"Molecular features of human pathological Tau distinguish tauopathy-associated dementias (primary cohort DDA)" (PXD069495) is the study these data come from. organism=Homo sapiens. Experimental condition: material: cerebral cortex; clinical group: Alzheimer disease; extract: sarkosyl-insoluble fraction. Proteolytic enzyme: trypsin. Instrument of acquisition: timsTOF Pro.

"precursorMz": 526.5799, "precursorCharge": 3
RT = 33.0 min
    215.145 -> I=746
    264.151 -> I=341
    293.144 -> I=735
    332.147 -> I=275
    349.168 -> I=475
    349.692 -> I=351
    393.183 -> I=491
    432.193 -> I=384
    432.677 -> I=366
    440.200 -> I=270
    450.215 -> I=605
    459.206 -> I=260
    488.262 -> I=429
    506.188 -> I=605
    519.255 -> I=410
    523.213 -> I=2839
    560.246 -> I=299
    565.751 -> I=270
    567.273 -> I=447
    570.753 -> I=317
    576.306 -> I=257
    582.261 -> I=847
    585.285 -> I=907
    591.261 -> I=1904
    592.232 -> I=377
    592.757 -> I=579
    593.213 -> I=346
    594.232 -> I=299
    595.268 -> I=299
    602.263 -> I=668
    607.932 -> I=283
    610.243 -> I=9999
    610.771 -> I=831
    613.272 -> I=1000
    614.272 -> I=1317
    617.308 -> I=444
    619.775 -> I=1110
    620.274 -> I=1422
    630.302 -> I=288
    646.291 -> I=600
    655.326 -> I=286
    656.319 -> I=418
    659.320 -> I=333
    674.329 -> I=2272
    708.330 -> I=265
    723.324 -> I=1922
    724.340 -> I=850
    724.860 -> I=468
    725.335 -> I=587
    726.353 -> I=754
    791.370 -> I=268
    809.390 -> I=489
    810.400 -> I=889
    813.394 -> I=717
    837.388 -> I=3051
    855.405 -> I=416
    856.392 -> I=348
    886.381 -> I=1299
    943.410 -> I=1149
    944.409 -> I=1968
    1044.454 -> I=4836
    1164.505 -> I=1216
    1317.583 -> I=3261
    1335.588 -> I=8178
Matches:
1. ELPGHTGYLSC(pam)C(pam)R - 99%
Modifications: propionamide on C11 and propionamide on C12
Formula: C66H104N20O21S2
Calculated monoisotopic mass: 1576.7126 Da
Precursor mass error: +3.3 ppm
Matched intensity: 71%
Measured neutral mass: 1576.718 Da
Identified fragments: 349.168 -> y2, 523.213 -> y3, 610.243 -> y4, 723.324 -> y5, 886.381 -> y6, 943.410 -> y7, 1044.454 -> y8, 591.261 -> y9^2, 619.775 -> y10^2, 1335.588 -> y11, 855.405 -> b8, 506.188 -> y3-NH3, 592.232 -> y4-H2O, 593.213 -> y4-NH3, 1164.505 -> y9-NH3, 582.261 -> y9-H2O^2, 610.771 -> y10-H2O^2, 1317.583 -> y11-H2O, 617.308 -> b6-H2O, 674.329 -> b7-H2O, 837.388 -> b8-H2O, 519.255 -> b10-H2O^2, 613.272 -> internal-PGHTGY, 620.274 -> y10^2+i